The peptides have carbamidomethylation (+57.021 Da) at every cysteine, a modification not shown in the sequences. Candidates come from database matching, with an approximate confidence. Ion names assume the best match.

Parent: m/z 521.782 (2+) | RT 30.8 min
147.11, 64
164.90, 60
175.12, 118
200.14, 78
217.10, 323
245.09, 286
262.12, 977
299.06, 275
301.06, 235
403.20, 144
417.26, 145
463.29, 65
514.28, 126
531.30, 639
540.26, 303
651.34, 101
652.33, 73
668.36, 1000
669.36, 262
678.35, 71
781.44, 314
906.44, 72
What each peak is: 147.11: y1, 417.26: y3, 531.30: y4, 668.36: y5, 781.44: y6, 262.12: b2, 514.28: y4-NH3, 651.34: y5-NH3, 245.09: b2-NH3
Suggested sequence: FNIHNNRK
Match probability: 0.99
Other contenders: none
PTMs: none
Formula: C45H71N17O12
Theoretical neutral mass: 1041.5468 Da
Bond coverage: 5 of 7
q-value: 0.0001
Measured neutral mass: 1041.549 Da

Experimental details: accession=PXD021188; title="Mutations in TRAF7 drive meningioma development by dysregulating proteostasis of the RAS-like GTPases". The biological material was derived from Homo sapiens. Conditions of this sample: material: primary meningeal cells; extract: tryptic digest, total proteome. Proteins were digested with trypsin. Spectra were acquired on Q Exactive HF.